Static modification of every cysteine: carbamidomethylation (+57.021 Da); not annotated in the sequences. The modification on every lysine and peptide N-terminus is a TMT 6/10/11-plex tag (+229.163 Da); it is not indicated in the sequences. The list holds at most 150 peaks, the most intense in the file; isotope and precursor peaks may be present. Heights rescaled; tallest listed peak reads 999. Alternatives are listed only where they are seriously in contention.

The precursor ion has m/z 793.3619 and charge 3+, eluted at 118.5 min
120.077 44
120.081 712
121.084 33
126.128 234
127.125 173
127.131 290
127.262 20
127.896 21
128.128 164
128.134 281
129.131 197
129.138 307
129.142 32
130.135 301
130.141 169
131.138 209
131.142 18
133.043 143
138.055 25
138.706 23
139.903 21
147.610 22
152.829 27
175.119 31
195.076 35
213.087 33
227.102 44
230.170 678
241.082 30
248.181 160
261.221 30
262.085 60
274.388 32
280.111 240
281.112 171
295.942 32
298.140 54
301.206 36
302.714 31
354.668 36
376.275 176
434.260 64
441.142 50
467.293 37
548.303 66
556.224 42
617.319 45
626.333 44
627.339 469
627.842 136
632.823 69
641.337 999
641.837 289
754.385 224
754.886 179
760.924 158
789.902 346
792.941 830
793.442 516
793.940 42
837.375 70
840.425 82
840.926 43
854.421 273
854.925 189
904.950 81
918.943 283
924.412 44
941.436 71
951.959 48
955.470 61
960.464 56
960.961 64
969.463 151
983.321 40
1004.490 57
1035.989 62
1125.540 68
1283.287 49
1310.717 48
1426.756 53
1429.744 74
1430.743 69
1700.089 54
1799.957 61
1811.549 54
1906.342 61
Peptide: GFNCESKPEAEETCFD, probability 0.99
Modified residues: only the fixed ones | Molecular formula: C95[13C]8H154N22[15N]2O36S2 | Monoisotopic mass: 2377.0608 Da | Cleavages seen: 10 of 15 | Protein match: Fibronectin (FN1, P02751) | Protein positions: 84-99 | Neutral mass: 2377.064 Da
Fragment matches: b7^2+ 641.337, F immonium 120.081, tag ion 230.170, b10^2+ 789.902, tag reporter 129.138, tag reporter 130.135, tag reporter 127.131, b7^2+ isotope 641.837, b12^2+ 918.943, tag reporter 128.134, b11^2+ 854.421, tag reporter 126.128, b9^2+ 754.385, tag reporter 131.138, tag reporter 129.131, b11^2+ isotope 854.925, b9^2+ isotope 754.886, tag reporter 127.125, tag reporter 130.141, tag reporter 128.128, b13^2+ 969.463, C(cam) immonium 133.043, b5 837.375, b7-17^2+ 632.823, b3 548.303, b2 434.260, b13-18^2+ isotope 960.961, int. TC 262.085, b13-18^2+ 960.464, int. PEA 298.140, y3 441.142, b6 924.412, int. PE 227.102, int. PEAEE 556.224, F immonium isotope 121.084, tag reporter 129.142, tag reporter 131.142

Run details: Organism(s): Homo sapiens. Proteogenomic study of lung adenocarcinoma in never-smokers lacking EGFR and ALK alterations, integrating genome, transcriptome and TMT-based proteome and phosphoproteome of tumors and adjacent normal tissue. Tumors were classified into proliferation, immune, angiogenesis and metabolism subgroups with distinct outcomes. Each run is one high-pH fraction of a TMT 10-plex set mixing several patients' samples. Conditions of this sample: material: lung tissue; clinical group: never-smoker lung adenocarcinoma without EGFR or ALK alteration; extract: tryptic peptides, high-pH reversed-phase fraction, global proteome; fraction: 12. Enzymatic digestion was performed using trypsin. Spectra were acquired by HCD fragmentation; the instrument was Q Exactive.